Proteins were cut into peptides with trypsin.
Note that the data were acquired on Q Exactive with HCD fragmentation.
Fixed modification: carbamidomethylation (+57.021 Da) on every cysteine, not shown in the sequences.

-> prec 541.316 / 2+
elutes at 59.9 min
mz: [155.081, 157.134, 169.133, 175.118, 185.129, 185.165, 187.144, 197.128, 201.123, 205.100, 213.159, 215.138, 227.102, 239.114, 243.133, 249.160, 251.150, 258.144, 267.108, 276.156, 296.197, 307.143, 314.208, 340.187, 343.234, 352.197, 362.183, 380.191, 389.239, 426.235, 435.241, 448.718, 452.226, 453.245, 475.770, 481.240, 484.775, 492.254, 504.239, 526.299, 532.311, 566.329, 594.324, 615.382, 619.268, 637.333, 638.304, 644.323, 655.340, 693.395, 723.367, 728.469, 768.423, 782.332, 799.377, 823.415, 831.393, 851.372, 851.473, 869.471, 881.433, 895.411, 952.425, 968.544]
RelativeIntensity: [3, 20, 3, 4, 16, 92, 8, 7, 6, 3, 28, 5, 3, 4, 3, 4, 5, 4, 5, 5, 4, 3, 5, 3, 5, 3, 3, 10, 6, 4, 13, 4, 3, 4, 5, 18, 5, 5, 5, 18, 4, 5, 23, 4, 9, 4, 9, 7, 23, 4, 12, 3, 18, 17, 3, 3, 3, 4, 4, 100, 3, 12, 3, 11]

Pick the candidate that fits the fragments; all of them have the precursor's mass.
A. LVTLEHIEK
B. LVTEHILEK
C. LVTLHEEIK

Answer: A
Matched b and y ions: 12 for A, 10 for B and 10 for C.

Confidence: 0.99
Peak labels: {"a2": 185.165, "TL-28 internal": 187.144, "TL-18 internal": 197.128, "VT internal": 201.123, "b2": 213.159, "TL internal": 215.138, "EH-28 internal": 239.114, "LE internal": 243.133, "HI internal": 251.150, "y2-18": 258.144, "EH internal": 267.108, "y2": 276.156, "b3-18": 296.197, "b3": 314.208, "LEH-18 internal": 362.183, "LEH internal": 380.191, "y3": 389.239, "y7-18(2+)": 426.235, "y7(2+)": 435.241, "y8-18(2+)": 475.770, "TLEH internal": 481.240, "y8(2+)": 484.775, "y4": 526.299, "prec-18(2+)": 532.311, "y5-18": 637.333, "y5": 655.340, "b6": 693.395, "y6": 768.423, "y7": 869.471, "y8": 968.544}